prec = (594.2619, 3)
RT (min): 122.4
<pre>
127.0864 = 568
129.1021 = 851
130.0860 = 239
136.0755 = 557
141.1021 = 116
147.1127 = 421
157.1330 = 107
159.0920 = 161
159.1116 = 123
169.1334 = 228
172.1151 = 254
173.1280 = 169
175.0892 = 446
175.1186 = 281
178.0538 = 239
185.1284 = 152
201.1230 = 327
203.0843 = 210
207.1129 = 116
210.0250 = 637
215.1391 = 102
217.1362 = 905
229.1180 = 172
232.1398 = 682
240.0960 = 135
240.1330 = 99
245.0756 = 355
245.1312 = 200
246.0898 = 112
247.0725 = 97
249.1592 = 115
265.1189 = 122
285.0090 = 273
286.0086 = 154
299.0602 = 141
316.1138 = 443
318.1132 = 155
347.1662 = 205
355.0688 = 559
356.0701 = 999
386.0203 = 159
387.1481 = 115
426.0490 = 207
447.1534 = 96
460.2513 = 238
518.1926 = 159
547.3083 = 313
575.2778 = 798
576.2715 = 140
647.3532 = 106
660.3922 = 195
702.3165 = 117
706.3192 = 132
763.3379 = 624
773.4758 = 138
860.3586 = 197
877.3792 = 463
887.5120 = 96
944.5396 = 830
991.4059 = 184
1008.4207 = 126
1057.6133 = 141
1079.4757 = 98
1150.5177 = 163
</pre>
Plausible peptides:
- AMDEAIAAMNGMDLDGR (confidence 0.99)
Elemental formula: C70H117N21O27S3 | Theoretical neutral mass: 1779.7590 Da | Error: +2.7 ppm | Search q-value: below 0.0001 | Neutral mass: 1779.764 Da | Order not fixed by the main ion series: A1-M2, I6-A7
Fragment annotation: a2 (175.0892); y1 (175.1186); b2 (203.0843); y2 (232.1398); int. DEA (316.1138); b3 (318.1132); y3 (347.1662); b4 (447.1534); y4 (460.2513); b5 (518.1926); y5 (575.2778); b7 (702.3165); y6 (706.3192); y7 (763.3379); y8-NH3 (860.3586); y8 (877.3792); y9-NH3 (991.4059); y9 (1008.4207)
Probably co-isolated: MLGNLLGTLEK/2 at m/z 594.84, with y1 (147.1127); b2 (245.1312); y5 (547.3083); y6 (660.3922); y7 (773.4758); y9 (944.5396)

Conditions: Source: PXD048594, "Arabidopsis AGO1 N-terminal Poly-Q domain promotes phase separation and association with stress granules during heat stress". organism=Arabidopsis thaliana. Sample details: material: seedlings, GFP immunoprecipitate. The proteins had been digested by trypsin. Data were collected on Q Exactive Plus.